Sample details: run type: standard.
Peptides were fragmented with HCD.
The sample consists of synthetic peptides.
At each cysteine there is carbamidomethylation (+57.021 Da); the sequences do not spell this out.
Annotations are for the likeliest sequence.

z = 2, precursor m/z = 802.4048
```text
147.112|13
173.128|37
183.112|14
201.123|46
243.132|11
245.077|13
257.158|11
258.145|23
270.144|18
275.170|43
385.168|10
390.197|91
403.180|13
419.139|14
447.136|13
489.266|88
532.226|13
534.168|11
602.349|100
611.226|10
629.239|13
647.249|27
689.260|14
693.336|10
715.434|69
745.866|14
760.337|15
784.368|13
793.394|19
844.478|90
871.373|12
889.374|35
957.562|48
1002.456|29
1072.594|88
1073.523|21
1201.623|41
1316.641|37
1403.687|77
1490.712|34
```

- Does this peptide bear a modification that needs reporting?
  Negative.

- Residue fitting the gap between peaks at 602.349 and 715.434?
  The residue mass of leucine or isoleucine (L/I) is 113.084, which matches the gap of 113.085.

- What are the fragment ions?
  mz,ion
602.349,y5
390.197,y3
844.478,y7
1072.594,y9
489.266,y4
1403.687,y12
715.434,y6
957.562,y8
201.123,b2
275.170,y2
1201.623,y10
1316.641,y11
173.128,a2
889.374,b8
1490.712,y13
1002.456,b9
647.249,b6
258.145,y2-NH3
793.394,p-H2O 2+
270.144,b3-H2O
760.337,b7
183.112,b2-H2O
745.866,y13 2+
419.139,int(SSDE)
447.136,int(SDED)
403.180,b4
532.226,b5
245.077,int(DE)
147.112,y1
629.239,b6-H2O
871.373,b8-H2O
243.132,int(LE)
257.158,y2-H2O
385.168,b4-H2O
693.336,y12-H2O 2+

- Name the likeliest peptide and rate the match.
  {"LSSDEDLEIIVDQK": 0.99}

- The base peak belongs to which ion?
  m/z 602.349 is identified as y5, representing the last 5 residues (IVDQK), charge 1+.

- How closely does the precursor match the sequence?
  The calculated value is m/z 802.4067, and the resulting error is -2.4 ppm.

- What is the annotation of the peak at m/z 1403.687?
  The annotation at m/z 1403.687 is y12, which stands for the last 12 residues (SDEDLEIIVDQK), charge 1+.